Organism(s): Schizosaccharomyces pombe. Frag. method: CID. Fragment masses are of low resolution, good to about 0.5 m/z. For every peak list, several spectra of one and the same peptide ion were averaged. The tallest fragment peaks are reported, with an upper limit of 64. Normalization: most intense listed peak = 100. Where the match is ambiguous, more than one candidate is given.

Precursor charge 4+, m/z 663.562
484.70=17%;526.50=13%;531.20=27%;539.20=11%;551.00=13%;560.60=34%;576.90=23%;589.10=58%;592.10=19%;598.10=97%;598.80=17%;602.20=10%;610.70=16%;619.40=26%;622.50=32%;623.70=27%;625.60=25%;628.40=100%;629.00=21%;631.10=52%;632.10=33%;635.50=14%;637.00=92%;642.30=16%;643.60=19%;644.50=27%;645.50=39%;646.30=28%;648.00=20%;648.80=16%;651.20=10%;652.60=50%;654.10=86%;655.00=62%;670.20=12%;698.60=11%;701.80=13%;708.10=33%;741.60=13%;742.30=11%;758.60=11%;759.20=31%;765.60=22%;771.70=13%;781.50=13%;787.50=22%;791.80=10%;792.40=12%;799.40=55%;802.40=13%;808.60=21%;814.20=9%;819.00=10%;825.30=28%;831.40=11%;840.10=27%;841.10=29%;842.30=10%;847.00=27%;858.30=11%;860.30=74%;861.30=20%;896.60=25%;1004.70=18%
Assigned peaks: 531.20 (y4), 759.20 (y6), 860.30 (y7), 526.50 (b9²⁺), 758.60 (b13²⁺), 840.10 (b14²⁺), 560.60 (b14³⁺), 896.60 (b15²⁺), 598.10 (b15³⁺), 1004.70 (b17²⁺), 861.30 (y7 M+1)
Rank 1: LPEPVYSHKPGYM[Oxidation]YLTDLTHNC[Carbamidomethyl] (secure, 99%)
Modifications: oxidation on M13 and carbamidomethylation on C22
Monoisotopic mass: 2650.2196 Da
Intensity explained: 21%
Source protein: Putative hydro-lyase C5H10.01 (SPAC5H10.01, Q09674)
Location: 280-301
Protein's organism: Schizosaccharomyces pombe